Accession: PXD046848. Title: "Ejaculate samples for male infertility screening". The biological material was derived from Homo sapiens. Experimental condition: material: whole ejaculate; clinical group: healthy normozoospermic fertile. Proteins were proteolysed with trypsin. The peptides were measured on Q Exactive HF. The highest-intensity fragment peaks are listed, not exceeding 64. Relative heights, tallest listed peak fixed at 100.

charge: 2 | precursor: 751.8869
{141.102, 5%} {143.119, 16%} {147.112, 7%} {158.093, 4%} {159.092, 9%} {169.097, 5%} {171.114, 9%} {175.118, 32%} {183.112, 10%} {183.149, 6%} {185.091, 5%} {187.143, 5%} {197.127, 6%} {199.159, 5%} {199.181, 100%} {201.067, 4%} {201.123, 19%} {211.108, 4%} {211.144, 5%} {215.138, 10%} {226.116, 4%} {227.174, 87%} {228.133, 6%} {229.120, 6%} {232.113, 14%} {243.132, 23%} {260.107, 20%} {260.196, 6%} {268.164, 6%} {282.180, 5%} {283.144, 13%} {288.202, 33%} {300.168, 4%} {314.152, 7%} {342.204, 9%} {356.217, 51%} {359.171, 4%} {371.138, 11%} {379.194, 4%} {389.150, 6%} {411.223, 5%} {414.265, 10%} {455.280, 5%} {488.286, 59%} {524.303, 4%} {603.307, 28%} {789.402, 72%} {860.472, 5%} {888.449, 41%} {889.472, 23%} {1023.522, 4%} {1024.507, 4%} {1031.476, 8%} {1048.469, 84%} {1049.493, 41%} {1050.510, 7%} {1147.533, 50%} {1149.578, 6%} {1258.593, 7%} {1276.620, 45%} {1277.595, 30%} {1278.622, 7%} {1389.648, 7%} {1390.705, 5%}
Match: ILEVC[+57.0215]VWDAELR - 0.99
Calculated monoisotopic mass: 1501.7599 Da
Mass error: -0.4 ppm
Bond coverage: 9 of 11
Source protein: DnaJ homolog subfamily C member 3 (DNAJC3, Q13217)
Organism: Homo sapiens
Neutral mass: 1501.759 Da
Order not fixed by the main ion series: A9-E10
Annotated peaks: y1-NH3 = 158.093, imm. W = 159.092, y1 = 175.118, a2 = 199.181, int. EV-CO = 201.123, int. EV-H2O = 211.108, int. LE-CO = 215.138, b2 = 227.174, int. EV = 229.120, int. LE = 243.132, int. VC[+57.0215] = 260.107, y2 = 288.202, b3 = 356.217, int. VC[+57.0215]V = 359.171, int. EVC[+57.0215]-H2O = 371.138, int. EVC[+57.0215] = 389.150, b4 = 455.280, y4 = 488.286, y5 = 603.307, y6 = 789.402, y7 = 888.449, y8-NH3 = 1031.476, y8 = 1048.469, y10-H2O = 1258.593, y10 = 1276.620